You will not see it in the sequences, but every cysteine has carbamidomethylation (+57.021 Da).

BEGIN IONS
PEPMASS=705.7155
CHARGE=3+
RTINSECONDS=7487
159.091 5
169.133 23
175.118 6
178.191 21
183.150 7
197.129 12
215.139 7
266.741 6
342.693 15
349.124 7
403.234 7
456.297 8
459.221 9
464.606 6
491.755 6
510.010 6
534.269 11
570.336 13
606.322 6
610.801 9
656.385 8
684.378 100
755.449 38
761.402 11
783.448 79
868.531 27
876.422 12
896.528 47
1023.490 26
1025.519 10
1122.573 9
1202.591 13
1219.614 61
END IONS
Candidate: RISVNNVLPVFDNLMQQK
Conf.: almost certain, 99%
PTMs: none | Calculated monoisotopic mass: 2114.1306 Da | Precursor error: -2.8 ppm | Share of listed intensity explained: 84% | Protein: Cathepsin D (CTSD, P07339) | Observed mass: 2114.125 Da | Specificity: one end was not made by the enzyme
Annotation: y3 at 403.234; y4 at 534.269; y6 at 761.402; y7 at 876.422; y8 at 1023.490; y9 at 1122.573; y10 at 1219.614; b4 at 456.297; b5 at 570.336; b6 at 684.378; b6++ at 342.693; b7 at 783.448; b8 at 896.528; y10-NH3 at 1202.591; a6 at 656.385; a7 at 755.449; a8 at 868.531; int(PV-CO) at 169.133; int(PV) at 197.129; int(PVFD) at 459.221

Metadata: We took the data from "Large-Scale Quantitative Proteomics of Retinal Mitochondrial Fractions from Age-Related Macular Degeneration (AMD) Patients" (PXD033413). This one is from Homo sapiens. The protein sample was treated with trypsin for digestion. These spectra were measured on Orbitrap Fusion Lumos.